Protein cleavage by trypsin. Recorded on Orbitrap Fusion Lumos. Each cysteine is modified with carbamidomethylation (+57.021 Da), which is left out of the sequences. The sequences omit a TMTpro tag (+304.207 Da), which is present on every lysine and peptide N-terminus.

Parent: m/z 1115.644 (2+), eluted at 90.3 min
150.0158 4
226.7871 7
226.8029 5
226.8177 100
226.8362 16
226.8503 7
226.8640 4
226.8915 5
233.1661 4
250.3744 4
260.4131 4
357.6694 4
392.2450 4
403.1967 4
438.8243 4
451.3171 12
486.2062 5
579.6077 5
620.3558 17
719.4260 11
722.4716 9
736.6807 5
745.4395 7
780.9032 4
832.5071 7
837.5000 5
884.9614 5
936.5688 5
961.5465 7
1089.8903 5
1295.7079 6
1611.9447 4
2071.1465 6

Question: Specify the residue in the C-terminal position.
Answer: K (lysine).

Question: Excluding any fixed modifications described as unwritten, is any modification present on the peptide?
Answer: No, nothing to report.

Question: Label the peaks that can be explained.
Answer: 451.3171: y1 +K, 722.4716: y4 +GTL, 837.5000: y5 +D, 936.5688: y6 +V, 392.2450: b1 +S, 620.3558: b3 +LD, 719.4260: b4 +V, 832.5071: b5 +L, 961.5465: b6 +E

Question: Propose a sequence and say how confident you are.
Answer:
#1 SLDVLEGYLVDGTLK	near certain, 99%

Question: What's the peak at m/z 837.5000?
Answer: Identity of m/z 837.5000: y5 - the last 5 residues (DGTLK), charge 1+.

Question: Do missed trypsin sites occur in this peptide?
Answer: Zero missed sites.

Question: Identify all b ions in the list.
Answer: b1, b3, b4, b5 and b6.